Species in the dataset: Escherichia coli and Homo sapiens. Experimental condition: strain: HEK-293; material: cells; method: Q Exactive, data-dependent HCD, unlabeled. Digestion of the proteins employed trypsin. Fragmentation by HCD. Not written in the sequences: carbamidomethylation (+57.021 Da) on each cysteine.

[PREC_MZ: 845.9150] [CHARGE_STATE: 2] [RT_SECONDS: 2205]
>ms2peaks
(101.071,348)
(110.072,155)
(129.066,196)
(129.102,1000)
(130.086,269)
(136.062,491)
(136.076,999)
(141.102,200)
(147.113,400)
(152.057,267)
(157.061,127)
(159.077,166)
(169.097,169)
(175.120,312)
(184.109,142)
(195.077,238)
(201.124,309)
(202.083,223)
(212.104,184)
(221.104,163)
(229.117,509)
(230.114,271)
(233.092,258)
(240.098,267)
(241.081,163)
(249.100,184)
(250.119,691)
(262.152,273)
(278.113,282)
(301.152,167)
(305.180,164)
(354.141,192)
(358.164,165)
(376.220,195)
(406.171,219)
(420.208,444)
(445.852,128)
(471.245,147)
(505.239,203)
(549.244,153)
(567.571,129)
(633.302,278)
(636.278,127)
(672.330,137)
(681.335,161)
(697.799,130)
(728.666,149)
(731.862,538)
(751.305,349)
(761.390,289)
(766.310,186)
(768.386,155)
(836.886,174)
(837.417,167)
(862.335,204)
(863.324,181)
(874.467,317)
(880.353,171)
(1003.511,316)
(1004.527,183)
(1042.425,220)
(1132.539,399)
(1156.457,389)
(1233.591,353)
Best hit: VETQTEELKQNESR
Probability: 99%
Mods: none; Theoretical neutral mass: 1689.8170 Da; Intensity explained: 29%; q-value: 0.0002; From protein: Nipped-B-like protein (NIPBL, Q6KC79); Location: 644-657; Precursor neutral mass: 1689.815 Da
Peak identities: imm(Q) 101.07, y1 175.12, a2 201.12, b2 229.12, y2 262.15, y4 505.24, y5 633.30, y11-18^2 672.33, y11^2 681.34, y12^2 731.86, y6 761.39, prec-17^2 837.42, y7 874.47, y8 1003.51, y9 1132.54, y10 1233.59